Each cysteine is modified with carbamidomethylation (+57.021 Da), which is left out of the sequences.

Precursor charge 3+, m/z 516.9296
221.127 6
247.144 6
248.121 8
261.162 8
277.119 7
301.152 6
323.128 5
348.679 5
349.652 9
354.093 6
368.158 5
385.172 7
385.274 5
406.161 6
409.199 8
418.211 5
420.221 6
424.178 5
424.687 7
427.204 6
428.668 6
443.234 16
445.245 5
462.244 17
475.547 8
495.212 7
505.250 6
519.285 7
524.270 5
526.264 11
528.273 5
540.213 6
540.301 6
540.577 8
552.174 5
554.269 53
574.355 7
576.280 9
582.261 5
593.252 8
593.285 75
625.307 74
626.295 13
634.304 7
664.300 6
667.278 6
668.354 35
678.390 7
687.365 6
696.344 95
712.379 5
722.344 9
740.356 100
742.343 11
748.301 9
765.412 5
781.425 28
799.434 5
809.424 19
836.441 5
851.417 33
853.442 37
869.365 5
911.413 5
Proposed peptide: GRPDQAALFMTWR [0.99]
Error: +0.2 ppm | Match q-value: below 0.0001 | From protein: Peptidase, M16 family (CCNA_02721, A0A0H3CCX1) | Protein positions: 794-806 | Taxon: Caulobacter vibrioides | Neutral mass: 1547.767 Da | Residues the ladder does not order: G1-Q5, T11-R13
Peak identities:
221.127 6 n/a
247.144 6 n/a
248.121 8 n/a
261.162 8 internal LF
277.119 7 n/a
301.152 6 n/a
323.128 5 n/a
348.679 5 b7(2+)
349.652 9 n/a
354.093 6 n/a
368.158 5 n/a
385.172 7 n/a
385.274 5 n/a
406.161 6 n/a
409.199 8 n/a
418.211 5 y6-H2O(2+)
420.221 6 n/a
424.178 5 n/a
424.687 7 n/a
427.204 6 n/a
428.668 6 n/a
443.234 16 n/a
445.245 5 n/a
462.244 17 y3
475.547 8 n/a
495.212 7 n/a
505.250 6 n/a
519.285 7 n/a
524.270 5 n/a
526.264 11 n/a
528.273 5 n/a
540.213 6 n/a
540.301 6 n/a
540.577 8 n/a
552.174 5 n/a
554.269 53 b5
574.355 7 n/a
576.280 9 n/a
582.261 5 n/a
593.252 8 n/a
593.285 75 y4
625.307 74 b6
626.295 13 n/a
634.304 7 n/a
664.300 6 n/a
667.278 6 n/a
668.354 35 n/a
678.390 7 n/a
687.365 6 n/a
696.344 95 b7
712.379 5 n/a
722.344 9 y5-H2O
740.356 100 y5
742.343 11 n/a
748.301 9 n/a
765.412 5 n/a
781.425 28 n/a
799.434 5 n/a
809.424 19 b8
836.441 5 n/a
851.417 33 n/a
853.442 37 y6
869.365 5 n/a
911.413 5 n/a

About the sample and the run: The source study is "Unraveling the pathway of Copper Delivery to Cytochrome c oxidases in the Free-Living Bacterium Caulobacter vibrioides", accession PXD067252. The sample was prepared from Caulobacter vibrioides NA1000. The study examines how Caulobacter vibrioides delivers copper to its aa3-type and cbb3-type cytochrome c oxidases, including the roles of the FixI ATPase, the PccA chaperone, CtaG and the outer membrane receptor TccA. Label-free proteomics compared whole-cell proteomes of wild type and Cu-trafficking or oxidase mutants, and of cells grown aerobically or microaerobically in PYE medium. Recorded for this sample: strain: NA1000; material: whole cells. Digestion: trypsin. The data come from timsTOF Pro.